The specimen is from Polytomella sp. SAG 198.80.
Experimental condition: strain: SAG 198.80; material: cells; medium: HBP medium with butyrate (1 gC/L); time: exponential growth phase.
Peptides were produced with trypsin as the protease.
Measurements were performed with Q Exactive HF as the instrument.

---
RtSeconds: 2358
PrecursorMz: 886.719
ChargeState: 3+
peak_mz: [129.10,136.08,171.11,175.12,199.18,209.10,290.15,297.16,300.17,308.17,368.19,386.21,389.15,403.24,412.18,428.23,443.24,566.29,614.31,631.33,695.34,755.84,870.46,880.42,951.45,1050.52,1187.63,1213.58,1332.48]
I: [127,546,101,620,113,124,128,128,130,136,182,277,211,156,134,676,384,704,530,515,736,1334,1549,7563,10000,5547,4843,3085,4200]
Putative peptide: GDGLDSNEDAGEGDLYVAGQEYLDR (prob. 0.90)
Modifications: none; Monoisotopic mass: 2657.1365 Da; Backbone bonds with an ion: 10 of 24; Protein match: TOG domain-containing protein (PPAR00522_LOCUS16125, A0A7S0VCH6); Protein positions: 336-360; Order taken from the database: G1-D14, G19-Q20
Assignments: 136.08 Y immonium, 171.11 internal GL, 175.12 y1, 290.15 y2, 386.21 y3-17, 403.24 y3, 566.29 y4, 695.34 y5, 880.42 y7, 951.45 y8, 1050.52 y9, 1213.58 y10, 1332.48 b14